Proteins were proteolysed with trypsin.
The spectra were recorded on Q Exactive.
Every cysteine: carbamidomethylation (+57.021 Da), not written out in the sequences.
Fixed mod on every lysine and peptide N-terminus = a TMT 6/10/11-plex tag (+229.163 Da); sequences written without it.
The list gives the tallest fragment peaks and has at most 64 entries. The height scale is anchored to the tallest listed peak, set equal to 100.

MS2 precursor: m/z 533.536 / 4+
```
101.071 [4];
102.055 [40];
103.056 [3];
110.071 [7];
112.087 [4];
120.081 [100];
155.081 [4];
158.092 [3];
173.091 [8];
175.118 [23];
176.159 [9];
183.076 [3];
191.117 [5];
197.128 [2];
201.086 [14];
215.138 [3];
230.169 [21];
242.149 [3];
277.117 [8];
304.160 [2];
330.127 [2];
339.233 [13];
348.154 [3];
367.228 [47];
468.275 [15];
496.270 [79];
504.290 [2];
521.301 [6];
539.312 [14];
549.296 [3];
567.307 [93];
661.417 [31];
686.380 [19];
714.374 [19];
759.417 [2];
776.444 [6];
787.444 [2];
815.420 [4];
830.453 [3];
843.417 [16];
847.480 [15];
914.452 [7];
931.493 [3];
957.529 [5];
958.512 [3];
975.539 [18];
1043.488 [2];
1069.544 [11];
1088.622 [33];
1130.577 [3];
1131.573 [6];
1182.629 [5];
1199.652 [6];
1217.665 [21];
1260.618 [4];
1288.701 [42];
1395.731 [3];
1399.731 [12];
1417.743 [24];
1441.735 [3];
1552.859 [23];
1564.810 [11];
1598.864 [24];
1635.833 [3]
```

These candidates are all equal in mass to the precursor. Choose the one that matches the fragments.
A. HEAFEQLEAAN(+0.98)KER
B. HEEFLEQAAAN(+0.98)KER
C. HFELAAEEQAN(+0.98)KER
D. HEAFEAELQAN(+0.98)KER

D - HEAFEAELQAN(+0.98)KER.

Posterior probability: 0.99
Peak labels: Imm-Q at 101.071, Imm-E at 102.055, Imm-H at 110.071, Imm-R-NH3 at 112.087, Imm-F at 120.081, y1-NH3 at 158.092, internal EA-CO at 173.091, y1 at 175.118, internal EA-H2O at 183.076, internal EA at 201.086, cleaved tag at 230.169, internal LQ at 242.149, internal FE at 277.117, y2 at 304.160, internal EAE at 330.127, a1 at 339.233, internal EAF at 348.154, b1 at 367.228, a2 at 468.275, b2 at 496.270, a3 at 539.312, b3-H2O at 549.296, b3 at 567.307, y3 at 661.417, a4 at 686.380, b4 at 714.374, y4-NH3 at 759.417, y4 at 776.444, a5 at 815.420, y5-NH3 at 830.453, b5 at 843.417, y5 at 847.480, b6 at 914.452, y6-H2O at 957.529, y6-NH3 at 958.512, y6 at 975.539, b7 at 1043.488, y7 at 1088.622, y8-H2O at 1199.652, y8 at 1217.665, y9 at 1288.701, y10-H2O at 1399.731, y10 at 1417.743, y11 at 1564.810, y12 at 1635.833